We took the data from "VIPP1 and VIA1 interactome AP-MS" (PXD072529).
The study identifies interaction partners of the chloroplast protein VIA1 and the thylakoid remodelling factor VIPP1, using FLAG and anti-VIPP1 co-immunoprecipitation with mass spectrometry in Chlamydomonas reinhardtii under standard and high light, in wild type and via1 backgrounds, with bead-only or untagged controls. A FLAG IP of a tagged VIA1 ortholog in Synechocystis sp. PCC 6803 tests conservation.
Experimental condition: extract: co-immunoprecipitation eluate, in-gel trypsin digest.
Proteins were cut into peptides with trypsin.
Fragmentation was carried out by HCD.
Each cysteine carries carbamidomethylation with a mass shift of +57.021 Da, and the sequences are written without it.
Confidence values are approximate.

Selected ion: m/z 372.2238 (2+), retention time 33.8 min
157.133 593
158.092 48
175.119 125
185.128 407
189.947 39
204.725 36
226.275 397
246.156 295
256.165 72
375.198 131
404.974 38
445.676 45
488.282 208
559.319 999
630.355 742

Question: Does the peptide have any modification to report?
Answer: No reportable modification.

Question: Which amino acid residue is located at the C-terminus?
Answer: That is arginine (R).

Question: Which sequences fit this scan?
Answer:
#1 LAALEAR (0.90)

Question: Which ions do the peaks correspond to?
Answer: 175.119 [y1+]; 246.156 [y2+]; 375.198 [y3+]; 488.282 [y4+]; 559.319 [y5+]; 630.355 [y6+]; 185.128 [b2+]; 256.165 [b3+]; 158.092 [y1-NH3+]; 157.133 [a2+]